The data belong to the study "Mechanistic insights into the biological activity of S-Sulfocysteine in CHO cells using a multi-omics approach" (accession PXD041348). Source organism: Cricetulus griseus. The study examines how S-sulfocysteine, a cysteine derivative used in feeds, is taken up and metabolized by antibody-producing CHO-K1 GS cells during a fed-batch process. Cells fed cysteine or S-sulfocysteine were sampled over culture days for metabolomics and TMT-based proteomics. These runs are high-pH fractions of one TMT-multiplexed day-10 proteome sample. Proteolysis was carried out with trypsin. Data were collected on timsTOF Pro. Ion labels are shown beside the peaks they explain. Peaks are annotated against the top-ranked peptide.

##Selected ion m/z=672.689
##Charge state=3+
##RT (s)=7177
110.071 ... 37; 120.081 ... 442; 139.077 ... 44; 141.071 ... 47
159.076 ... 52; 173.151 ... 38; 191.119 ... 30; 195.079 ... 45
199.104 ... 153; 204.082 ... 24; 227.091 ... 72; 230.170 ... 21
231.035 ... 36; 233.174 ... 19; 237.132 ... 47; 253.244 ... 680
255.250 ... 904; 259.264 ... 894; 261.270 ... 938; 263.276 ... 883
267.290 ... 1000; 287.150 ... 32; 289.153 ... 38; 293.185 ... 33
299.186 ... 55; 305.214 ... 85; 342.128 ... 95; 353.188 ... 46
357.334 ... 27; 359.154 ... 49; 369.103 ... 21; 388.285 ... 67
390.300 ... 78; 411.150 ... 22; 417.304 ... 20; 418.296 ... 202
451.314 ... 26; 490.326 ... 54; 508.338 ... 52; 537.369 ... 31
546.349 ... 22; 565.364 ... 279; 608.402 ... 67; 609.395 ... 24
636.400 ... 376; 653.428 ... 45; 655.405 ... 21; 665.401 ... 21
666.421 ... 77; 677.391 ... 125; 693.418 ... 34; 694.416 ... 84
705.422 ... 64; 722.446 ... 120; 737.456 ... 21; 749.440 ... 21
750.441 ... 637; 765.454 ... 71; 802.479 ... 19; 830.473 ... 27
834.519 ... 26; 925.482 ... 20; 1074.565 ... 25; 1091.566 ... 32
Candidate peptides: unidentified
Observed mass: 2015.045 Da